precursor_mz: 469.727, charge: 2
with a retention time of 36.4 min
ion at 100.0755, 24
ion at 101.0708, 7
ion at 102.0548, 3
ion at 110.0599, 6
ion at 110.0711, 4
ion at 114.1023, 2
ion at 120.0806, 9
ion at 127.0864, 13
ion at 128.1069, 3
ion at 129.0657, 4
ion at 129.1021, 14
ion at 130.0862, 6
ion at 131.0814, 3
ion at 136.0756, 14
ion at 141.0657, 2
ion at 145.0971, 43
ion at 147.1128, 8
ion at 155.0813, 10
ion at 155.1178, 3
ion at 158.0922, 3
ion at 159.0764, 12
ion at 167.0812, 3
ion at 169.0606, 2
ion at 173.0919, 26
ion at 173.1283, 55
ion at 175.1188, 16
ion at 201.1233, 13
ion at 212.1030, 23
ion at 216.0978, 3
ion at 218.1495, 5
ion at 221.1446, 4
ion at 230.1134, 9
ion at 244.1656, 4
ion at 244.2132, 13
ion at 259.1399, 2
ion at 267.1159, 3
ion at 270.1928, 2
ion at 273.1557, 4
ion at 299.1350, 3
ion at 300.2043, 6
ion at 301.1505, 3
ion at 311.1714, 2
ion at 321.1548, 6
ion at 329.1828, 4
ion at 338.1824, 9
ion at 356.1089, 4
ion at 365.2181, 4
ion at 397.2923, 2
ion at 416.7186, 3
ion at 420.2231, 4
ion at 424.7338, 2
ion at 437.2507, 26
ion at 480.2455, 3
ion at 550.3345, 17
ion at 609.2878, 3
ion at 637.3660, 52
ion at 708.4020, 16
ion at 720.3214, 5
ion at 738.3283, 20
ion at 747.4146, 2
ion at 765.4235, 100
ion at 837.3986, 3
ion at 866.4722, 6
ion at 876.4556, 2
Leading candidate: TVEEDFAK 99%
Modifications: none; Share of listed intensity explained: 22%
Labelled peaks: 173.1283 -> a2 | 738.3283 -> y6 | 129.1021 -> y1-H2O | 201.1233 -> b2 | 120.0806 -> imm. F | 147.1128 -> y1 | 130.0862 -> y1-NH3 | 720.3214 -> y6-H2O | 218.1495 -> y2 | 365.2181 -> y3 | 102.0548 -> imm. E | 609.2878 -> y5 | 837.3986 -> y7 | 480.2455 -> y4
Likely interfering peptide: ATGASIVYR [z=2] - 173.0919 -> b2 | 175.1188 -> y1 | 230.1134 -> b3 | 301.1505 -> b4 | 338.1824 -> y2 | 437.2507 -> y3 | 550.3345 -> y4 | 637.3660 -> y5 | 708.4020 -> y6 | 765.4235 -> y7 | 866.4722 -> y8

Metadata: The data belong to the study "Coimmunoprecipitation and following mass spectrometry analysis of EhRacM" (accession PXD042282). The sample comes from Entamoeba histolytica HM-1:IMSS. Recorded for this sample: strain: HM-1:IMSS; material: trophozoites; genotype: HA-EhRacM overexpression; treatment: DSP crosslinking; medium: BIS medium; extract: anti-HA co-immunoprecipitation eluate. Proteolysis was carried out with trypsin. The instrument was Orbitrap Fusion Lumos.